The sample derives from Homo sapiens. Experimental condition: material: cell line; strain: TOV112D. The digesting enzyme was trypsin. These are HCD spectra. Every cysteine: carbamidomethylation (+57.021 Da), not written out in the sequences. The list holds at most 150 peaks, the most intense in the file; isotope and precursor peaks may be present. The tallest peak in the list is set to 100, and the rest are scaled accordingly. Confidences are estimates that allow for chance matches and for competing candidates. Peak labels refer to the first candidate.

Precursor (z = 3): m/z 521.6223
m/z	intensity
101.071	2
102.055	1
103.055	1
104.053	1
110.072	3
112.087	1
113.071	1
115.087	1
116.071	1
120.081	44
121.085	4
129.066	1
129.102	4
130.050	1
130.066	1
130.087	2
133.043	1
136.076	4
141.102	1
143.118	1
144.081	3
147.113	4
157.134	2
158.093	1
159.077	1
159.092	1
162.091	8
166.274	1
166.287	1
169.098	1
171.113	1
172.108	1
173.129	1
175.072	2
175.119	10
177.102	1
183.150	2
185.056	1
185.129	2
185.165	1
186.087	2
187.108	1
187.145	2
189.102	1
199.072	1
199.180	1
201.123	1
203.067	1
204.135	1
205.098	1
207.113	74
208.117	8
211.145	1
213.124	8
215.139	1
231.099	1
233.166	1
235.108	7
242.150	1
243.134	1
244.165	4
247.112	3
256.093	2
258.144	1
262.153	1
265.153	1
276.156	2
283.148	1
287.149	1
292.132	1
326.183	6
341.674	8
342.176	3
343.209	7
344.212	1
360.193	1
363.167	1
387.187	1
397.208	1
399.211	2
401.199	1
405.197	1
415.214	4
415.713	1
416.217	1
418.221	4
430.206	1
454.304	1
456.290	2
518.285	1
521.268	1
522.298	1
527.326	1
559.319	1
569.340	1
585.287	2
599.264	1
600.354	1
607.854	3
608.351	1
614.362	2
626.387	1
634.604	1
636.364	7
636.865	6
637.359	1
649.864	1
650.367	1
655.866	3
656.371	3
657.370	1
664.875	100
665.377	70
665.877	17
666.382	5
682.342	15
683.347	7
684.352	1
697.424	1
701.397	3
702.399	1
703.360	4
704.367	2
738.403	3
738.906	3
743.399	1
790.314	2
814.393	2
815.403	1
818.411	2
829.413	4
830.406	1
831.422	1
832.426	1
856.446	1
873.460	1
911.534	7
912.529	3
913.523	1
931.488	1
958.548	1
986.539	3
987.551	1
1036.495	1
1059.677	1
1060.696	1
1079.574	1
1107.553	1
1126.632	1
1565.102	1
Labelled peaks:
175.119 y1
343.209 y3
172.108 y3++
456.290 y4
527.326 y5
614.362 y6
701.397 y7
911.534 y9
607.854 y11++
636.364 y12++
664.875 y13++
738.403 y14++
235.108 b2
292.132 b3
1107.553 b11
158.093 y1-NH3
326.183 y3-NH3
655.866 y13-H2O++
207.113 a2
141.102 int(PA-CO)
157.134 int(AL-CO)
159.077 int(SA)
169.098 int(PA)
173.129 int(LS-CO)
175.072 int(SS)
177.102 int(FG-CO)
183.150 int(PL-CO)
185.129 int(AL)
201.123 int(LS)
205.098 int(FG)
211.145 int(PL)
418.221 int(GGFR)
112.087 imm. R-NH3
120.081 imm. F
121.085 imm. F isotope
208.117 a2 isotope
344.212 y3 isotope
608.351 y11++ isotope
636.865 y12++ isotope
656.371 y13-H2O++ isotope
665.377 y13++ isotope
665.877 y13++ 2nd isotope
666.382 y13++ 3rd isotope
702.399 y7 isotope
738.906 y14++ isotope
Call: SFGGFRPLSSALPAR
Match probability: 99%
Alternative assignments: none close
Modifications: none
Theoretical neutral mass: 1561.8365 Da
Explained intensity: 71%
Bonds covered: 11 of 14
Protein: Zinc finger protein 219 (ZNF219, Q9P2Y4)
Taxon: Homo sapiens
Measured neutral mass: 1561.845 Da
Order not shown by the fragments: F5-R6, P7-L8, P13-A14